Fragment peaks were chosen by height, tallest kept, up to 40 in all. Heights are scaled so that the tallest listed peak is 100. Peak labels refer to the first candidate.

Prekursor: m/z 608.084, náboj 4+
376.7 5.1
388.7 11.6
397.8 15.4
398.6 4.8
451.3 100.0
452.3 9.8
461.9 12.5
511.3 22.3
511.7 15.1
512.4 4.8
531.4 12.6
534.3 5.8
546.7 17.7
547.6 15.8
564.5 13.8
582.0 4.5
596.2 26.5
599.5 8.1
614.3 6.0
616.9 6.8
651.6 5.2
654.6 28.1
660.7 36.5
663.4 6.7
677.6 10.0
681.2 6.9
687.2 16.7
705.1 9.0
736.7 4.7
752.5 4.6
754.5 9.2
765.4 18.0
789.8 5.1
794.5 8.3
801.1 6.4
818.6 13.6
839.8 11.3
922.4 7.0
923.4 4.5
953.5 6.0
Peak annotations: 376.7 y4++, 451.3 y1, 452.3 y1 iso1, 461.9 b5++, 564.5 y2, 663.4 b3-H2O, 681.2 b3, 705.1 y10++, 752.5 y4, 754.5 y11++, 789.8 b11++, 794.5 b4, 818.6 y12++, 839.8 b12++, 922.4 b5, 923.4 b5 iso1
Proposed peptide: (tmtpro)-EC(cam)SLQVAEDELVSTLK(tmtpro)
Estimated confidence: 0.99
Next best: none close
Formula: C92[13C]14H179N21[15N]4O36S | Calculated monoisotopic mass: 2428.3016 Da | Explained intensity: 42% | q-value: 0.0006 | Observed mass: 2428.307 Da

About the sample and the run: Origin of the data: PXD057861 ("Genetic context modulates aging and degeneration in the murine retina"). Sample organism: Mus musculus. The sample: material: retina; mixed conditions: nine mouse strains at 4, 12 and 18 months, both sexes, plus pooled carrier channel. Enzyme used for proteolysis: trypsin. MS instrument: Orbitrap Eclipse | fragmentation: CID. MS2 resolution: low (0.5 m/z tolerance).